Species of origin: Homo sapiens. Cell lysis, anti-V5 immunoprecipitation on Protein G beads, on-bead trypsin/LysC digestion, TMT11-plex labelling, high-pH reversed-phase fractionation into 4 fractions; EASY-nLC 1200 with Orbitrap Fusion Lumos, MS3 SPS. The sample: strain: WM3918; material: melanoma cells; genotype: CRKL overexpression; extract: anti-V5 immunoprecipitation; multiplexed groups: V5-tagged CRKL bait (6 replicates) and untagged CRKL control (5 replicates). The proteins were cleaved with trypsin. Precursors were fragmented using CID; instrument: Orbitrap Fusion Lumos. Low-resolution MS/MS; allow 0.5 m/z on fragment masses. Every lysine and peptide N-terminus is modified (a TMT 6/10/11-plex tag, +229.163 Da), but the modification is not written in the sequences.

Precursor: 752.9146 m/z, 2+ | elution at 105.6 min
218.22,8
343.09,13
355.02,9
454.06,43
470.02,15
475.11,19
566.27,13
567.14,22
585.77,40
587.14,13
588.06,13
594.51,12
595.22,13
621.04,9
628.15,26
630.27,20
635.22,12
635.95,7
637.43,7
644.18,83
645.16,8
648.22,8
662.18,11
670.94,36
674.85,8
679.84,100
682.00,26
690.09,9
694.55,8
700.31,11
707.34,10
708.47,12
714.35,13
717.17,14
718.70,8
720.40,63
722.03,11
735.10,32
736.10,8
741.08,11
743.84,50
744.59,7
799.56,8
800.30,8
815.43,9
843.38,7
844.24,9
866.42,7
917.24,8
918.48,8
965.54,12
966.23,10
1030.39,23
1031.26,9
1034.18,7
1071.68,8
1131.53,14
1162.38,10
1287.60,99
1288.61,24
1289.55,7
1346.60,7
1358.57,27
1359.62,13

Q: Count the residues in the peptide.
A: Peptide length = 12 residues.

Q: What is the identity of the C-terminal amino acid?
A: The residue is glutamine (Q).

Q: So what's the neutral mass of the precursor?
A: 1503.815 Da, which is the difference m/z − 1.00728 multiplied by 2.

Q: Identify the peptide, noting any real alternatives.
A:
* LPFLDSQTGVAQ: very high

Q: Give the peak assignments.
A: b1+ (343.09) | y5+ (475.11) | b3+ (587.14) | y7+ (690.09) | b4+ (700.31) | parent-H2O++ (743.84) | b5+ (815.43) | b7+ (1030.39) | b7+ isotope (1031.26) | b8+ (1131.53) | y11+ (1162.38) | b10+ (1287.60) | b10+ isotope (1288.61) | b11+ (1358.57) | b11+ isotope (1359.62)

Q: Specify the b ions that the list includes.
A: b1, b3, b4, b5, b7, b8, b10 and b11.

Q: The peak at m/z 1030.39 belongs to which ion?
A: The peak at m/z 1030.39 belongs to b7+, i.e. the first 7 residues (LPFLDSQ), charge 1+.

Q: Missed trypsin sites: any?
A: Zero missed sites.

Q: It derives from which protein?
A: Zinc finger protein neuro-d4 (DPF1, Q92782), residues 38 to 49; it is shared, with other genes numbering 2.